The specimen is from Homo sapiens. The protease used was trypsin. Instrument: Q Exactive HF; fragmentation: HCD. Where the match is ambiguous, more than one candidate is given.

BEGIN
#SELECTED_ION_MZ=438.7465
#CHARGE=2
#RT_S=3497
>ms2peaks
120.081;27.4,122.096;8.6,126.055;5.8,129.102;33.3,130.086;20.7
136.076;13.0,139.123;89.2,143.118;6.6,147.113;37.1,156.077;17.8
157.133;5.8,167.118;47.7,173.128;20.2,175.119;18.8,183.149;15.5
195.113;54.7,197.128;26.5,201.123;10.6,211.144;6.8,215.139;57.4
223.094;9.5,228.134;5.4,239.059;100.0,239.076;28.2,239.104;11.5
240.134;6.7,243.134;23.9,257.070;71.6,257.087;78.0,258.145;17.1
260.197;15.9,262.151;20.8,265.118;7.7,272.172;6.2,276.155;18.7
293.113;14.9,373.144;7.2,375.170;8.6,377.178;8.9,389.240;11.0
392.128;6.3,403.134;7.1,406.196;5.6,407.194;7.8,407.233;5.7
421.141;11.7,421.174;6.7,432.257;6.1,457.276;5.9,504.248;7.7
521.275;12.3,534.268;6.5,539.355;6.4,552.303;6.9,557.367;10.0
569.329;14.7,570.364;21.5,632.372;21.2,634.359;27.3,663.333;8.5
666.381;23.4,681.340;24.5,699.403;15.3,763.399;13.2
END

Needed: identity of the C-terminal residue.
The residue is lysine (K).

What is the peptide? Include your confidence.
LEINM[Oxidation]LK (very strong)

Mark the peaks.
147.11 -> y1, 260.20 -> y2, 407.23 -> y3, 521.28 -> y4, 634.36 -> y5, 763.40 -> y6, 243.13 -> b2, 129.10 -> y1-H2O, 130.09 -> y1-NH3, 457.28 -> y4-CH4SO, 504.25 -> y4-NH3, 570.36 -> y5-CH4SO, 699.40 -> y6-CH4SO, 666.38 -> b6-CH4SO, 215.14 -> a2

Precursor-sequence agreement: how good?
By calculation the m/z is 438.7466, which means an error of -0.2 ppm.

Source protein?
Mitogen-activated protein kinase kinase kinase kinase 4 (MAP4K4, O95819), residues 68 to 74.